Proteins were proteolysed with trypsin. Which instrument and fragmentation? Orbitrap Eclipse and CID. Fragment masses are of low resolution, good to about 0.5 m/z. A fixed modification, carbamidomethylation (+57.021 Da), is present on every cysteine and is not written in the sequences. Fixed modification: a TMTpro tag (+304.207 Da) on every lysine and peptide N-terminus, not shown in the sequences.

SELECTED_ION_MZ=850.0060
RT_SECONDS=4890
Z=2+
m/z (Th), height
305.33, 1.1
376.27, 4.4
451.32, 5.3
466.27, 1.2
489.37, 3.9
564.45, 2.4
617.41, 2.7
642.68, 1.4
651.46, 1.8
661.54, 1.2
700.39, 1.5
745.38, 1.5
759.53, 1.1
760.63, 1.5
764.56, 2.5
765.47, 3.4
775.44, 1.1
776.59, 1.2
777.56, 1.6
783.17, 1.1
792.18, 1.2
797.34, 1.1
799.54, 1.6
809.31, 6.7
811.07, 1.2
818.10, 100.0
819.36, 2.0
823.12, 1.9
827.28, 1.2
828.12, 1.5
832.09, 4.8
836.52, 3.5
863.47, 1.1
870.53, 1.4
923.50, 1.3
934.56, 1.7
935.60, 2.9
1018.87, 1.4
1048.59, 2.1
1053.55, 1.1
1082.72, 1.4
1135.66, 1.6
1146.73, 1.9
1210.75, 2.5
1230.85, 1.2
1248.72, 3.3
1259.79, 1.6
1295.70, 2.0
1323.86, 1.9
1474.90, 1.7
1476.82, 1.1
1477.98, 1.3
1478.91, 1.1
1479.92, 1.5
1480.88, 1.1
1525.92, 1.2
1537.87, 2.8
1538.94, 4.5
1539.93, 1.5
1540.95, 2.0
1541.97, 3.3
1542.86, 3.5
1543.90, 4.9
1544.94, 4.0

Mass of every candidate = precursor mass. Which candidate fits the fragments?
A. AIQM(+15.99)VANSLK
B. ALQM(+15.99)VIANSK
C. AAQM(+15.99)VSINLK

A. The counts of b and y ions that match are 18 for A, 12 for B and 7 for C.

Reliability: almost certain, 99%
Interpreted peaks: 451.32 (y1), 564.45 (y2), 765.47 (y4), 836.52 (y5), 935.60 (y6), 1210.75 (y8), 376.27 (b1), 489.37 (b2), 617.41 (b3), 764.56 (b4), 1048.59 (b7), 1248.72 (b9)